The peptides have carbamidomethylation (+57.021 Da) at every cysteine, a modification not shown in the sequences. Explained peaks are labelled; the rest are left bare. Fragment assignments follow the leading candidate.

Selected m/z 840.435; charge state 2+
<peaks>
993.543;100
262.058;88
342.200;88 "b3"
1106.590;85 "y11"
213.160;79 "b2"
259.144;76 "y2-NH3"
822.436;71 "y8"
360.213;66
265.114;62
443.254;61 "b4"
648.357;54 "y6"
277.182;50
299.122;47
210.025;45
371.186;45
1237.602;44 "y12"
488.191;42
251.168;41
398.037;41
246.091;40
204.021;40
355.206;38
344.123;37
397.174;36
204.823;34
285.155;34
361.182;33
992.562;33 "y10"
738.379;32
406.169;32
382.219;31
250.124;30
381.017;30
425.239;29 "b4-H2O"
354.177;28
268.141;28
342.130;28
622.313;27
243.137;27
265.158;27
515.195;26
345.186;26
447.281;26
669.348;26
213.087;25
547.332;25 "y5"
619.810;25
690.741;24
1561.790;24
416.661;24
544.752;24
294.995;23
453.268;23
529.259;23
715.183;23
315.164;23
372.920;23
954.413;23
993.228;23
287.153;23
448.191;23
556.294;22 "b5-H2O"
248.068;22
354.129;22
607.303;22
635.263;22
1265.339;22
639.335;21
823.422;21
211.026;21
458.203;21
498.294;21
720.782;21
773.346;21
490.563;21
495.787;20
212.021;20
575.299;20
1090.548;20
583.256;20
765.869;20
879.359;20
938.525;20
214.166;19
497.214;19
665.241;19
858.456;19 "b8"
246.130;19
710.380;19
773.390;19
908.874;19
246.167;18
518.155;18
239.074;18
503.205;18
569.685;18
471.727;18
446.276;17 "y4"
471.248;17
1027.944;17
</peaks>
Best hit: VIETMNGLSSTTAVTR 90%
Modifications: none
Formula: C69H122N20O26S
Monoisotopic mass: 1678.8560 Da
Explained intensity: 22%
Cleavages seen: 9 of 15
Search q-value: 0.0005
From protein: Protein MNE1 (MNE1, P24720)
Protein positions: 316-331
Organism: Saccharomyces cerevisiae
Measured neutral mass: 1678.855 Da

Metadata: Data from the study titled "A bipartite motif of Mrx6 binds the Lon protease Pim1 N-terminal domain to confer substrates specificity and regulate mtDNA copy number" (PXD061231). Species of origin: Saccharomyces cerevisiae. Enzyme: trypsin. What were the spectra measured on? impact II. The software merged each recognised isotope cluster into one peak at charge 1.